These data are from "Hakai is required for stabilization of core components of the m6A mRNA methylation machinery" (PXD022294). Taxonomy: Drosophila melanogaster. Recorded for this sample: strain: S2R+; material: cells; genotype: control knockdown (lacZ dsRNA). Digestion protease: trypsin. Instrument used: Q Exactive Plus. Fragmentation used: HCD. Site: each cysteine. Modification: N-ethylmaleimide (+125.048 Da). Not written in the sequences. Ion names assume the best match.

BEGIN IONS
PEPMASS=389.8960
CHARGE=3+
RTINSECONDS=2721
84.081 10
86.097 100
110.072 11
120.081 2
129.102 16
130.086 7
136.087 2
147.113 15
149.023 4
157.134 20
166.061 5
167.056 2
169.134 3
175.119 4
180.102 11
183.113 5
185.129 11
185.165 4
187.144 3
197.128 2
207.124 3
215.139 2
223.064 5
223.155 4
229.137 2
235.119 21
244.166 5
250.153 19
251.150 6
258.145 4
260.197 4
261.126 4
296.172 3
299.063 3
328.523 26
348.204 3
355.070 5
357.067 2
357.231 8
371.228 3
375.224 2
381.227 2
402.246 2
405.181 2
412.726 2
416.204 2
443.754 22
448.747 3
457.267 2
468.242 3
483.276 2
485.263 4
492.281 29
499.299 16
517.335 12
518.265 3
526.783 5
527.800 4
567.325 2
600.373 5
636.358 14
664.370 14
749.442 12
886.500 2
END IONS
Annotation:
| m/z | ion |
|---|---|
| 175.119 | y1 +R |
| 402.246 | y3 +QV |
| 499.299 | y4 +P |
| 250.153 | y4(2+) |
| 636.358 | y5 +H |
| 749.442 | y6 +L |
| 375.224 | y6(2+) |
| 886.500 | y7 +H |
| 443.754 | y7(2+) |
| 296.172 | y7(3+) |
| 492.281 | y8(2+) +P |
| 328.523 | y8(3+) |
| 527.800 | y9(2+) +A |
| 185.129 | b2 +IA |
| 157.134 | a2 |
| 207.124 | int PH-28 |
| 223.155 | int HL-28 |
| 235.119 | int PH |
| 251.150 | int HL |
| 348.204 | int PHL |
| 485.263 | int PHLH |
| 86.097 | L/I immonium |
| 110.072 | H immonium |
Best match: IAPHLHPQVR [99%]
Formula: C53H86N18O12
Calculated mass: 1166.6673 Da
Bonds covered: 8 of 9
Protein's organism: Drosophila melanogaster
Residues whose order the peaks leave open: Q8-V9